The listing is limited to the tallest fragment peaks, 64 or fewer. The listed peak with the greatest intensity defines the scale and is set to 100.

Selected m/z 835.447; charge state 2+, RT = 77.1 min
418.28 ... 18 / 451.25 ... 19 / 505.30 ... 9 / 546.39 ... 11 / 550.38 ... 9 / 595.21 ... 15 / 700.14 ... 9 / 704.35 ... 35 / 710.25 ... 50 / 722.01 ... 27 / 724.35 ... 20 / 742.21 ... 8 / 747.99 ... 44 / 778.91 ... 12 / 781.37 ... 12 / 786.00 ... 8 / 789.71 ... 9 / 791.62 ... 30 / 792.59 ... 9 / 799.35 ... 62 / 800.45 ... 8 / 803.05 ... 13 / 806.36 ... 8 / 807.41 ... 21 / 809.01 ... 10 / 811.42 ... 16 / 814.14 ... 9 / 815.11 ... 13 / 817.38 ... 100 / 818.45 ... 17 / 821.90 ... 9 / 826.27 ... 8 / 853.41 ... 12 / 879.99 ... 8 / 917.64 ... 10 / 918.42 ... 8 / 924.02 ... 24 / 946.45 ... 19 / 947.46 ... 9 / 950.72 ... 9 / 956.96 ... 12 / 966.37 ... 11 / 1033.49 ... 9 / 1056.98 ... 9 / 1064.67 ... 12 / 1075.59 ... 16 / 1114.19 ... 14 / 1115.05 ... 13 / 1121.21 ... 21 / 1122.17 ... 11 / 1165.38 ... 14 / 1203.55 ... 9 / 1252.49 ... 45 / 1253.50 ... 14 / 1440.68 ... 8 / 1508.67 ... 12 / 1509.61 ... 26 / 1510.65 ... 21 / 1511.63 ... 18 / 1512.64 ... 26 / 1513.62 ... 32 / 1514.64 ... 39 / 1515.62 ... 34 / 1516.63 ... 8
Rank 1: (+304.21)-LSAQIEEC(+57.02)IFR
Estimated probability: 99%
Modifications: a TMTpro tag on the N-terminus and carbamidomethylation on C8
Formula: C67[13C]7H121N17[15N]2O22S
Matched intensity: 36%
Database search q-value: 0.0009
Source protein: Transcription elongation factor A protein 2 (TCEA2, Q15560)
Position in protein: 166-176
Organism: Homo sapiens
Precursor neutral mass: 1668.879 Da
Stretches of unproven order: A3-Q4, C8-R11
Annotated peaks:
595.21	y4
724.35	y5
853.41	y6
966.37	y7
1165.38	y9
1252.49	y10
418.28	b1
505.30	b2
704.35	b4
817.38	b5
946.45	b6
1075.59	b7
799.35	b5-H2O
826.27	precursor-H2O 2+
818.45	b5 isotope
947.46	b6 isotope
1253.50	y10 isotope

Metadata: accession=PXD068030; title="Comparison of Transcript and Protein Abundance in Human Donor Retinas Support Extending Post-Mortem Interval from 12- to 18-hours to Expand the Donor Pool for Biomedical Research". The specimen is from Homo sapiens. The sample: material: retina (macular punch inferior to fovea); mixed in multiplex: post-mortem interval 12 h and 18 h, 7 donors; fraction: high pH fraction 25% acetonitrile. Peptides were produced with trypsin as the protease. Recorded with CID fragmentation (instrument: Orbitrap Eclipse). Expect fragment mass errors of up to 0.5 m/z.